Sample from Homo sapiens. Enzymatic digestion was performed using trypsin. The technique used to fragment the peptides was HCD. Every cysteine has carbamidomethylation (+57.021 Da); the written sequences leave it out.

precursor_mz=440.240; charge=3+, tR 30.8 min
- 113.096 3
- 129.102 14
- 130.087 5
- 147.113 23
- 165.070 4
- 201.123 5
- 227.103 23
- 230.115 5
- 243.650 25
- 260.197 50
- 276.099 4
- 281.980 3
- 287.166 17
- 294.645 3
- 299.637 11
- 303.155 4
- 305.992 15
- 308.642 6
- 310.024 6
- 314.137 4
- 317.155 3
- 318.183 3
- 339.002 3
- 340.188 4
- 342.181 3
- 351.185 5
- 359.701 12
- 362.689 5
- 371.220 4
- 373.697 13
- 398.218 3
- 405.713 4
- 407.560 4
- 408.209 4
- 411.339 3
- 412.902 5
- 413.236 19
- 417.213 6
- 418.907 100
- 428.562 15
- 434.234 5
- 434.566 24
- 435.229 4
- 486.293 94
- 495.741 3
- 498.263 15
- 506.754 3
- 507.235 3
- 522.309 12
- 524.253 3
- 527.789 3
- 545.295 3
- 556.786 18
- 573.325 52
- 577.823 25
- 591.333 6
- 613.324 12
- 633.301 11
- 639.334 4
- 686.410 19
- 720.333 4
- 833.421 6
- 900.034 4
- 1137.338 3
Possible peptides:
1. M[Oxidation]QKTQLSPEIK, probability 99%
Modifications: oxidation on M1; Formula: C56H99N15O19S; Bond coverage: 6 of 10; Source protein: WAP four-disulfide core domain protein 10A (WFDC10A, Q9H1F0); Location: 29-39; Neutral mass: 1317.698 Da; Stretches of unproven order: M1-Q2, K3-Q5, P8-E9
Assigned peaks:
- 113.096 3 <unassigned>
- 129.102 14 <y1-H2O>
- 130.087 5 <y1-NH3>
- 147.113 23 <y1>
- 165.070 4 <unassigned>
- 201.123 5 <int(LS)>
- 227.103 23 <int(PE)>
- 230.115 5 <int(TQ)>
- 243.650 25 <y4^2>
- 260.197 50 <y2>
- 276.099 4 <b2>
- 281.980 3 <unassigned>
- 287.166 17 <y5^2>
- 294.645 3 <unassigned>
- 299.637 11 <unassigned>
- 303.155 4 <unassigned>
- 305.992 15 <unassigned>
- 308.642 6 <b5-NH3^2>
- 310.024 6 <unassigned>
- 314.137 4 <int(SPE)>
- 317.155 3 <b5^2>
- 318.183 3 <unassigned>
- 339.002 3 <unassigned>
- 340.188 4 <int(PEI)>
- 342.181 3 <unassigned>
- 351.185 5 <unassigned>
- 359.701 12 <unassigned>
- 362.689 5 <unassigned>
- 371.220 4 <unassigned>
- 373.697 13 <b6^2>
- 398.218 3 <unassigned>
- 405.713 4 <unassigned>
- 407.560 4 <unassigned>
- 408.209 4 <b7-H2O^2>
- 411.339 3 <unassigned>
- 412.902 5 <unassigned>
- 413.236 19 <unassigned>
- 417.213 6 <b7^2>
- 418.907 100 <precursor-CH4SO^3>
- 428.562 15 <unassigned>
- 434.234 5 <precursor-H2O^3>
- 434.566 24 <precursor-NH3^3>
- 435.229 4 <unassigned>
- 486.293 94 <y4>
- 495.741 3 <unassigned>
- 498.263 15 <unassigned>
- 506.754 3 <unassigned>
- 507.235 3 <unassigned>
- 522.309 12 <y9^2>
- 524.253 3 <unassigned>
- 527.789 3 <unassigned>
- 545.295 3 <unassigned>
- 556.786 18 <unassigned>
- 573.325 52 <y5>
- 577.823 25 <y10-NH3^2>
- 591.333 6 <unassigned>
- 613.324 12 <unassigned>
- 633.301 11 <b5>
- 639.334 4 <unassigned>
- 686.410 19 <y6>
- 720.333 4 <unassigned>
- 833.421 6 <b7>
- 900.034 4 <unassigned>
- 1137.338 3 <unassigned>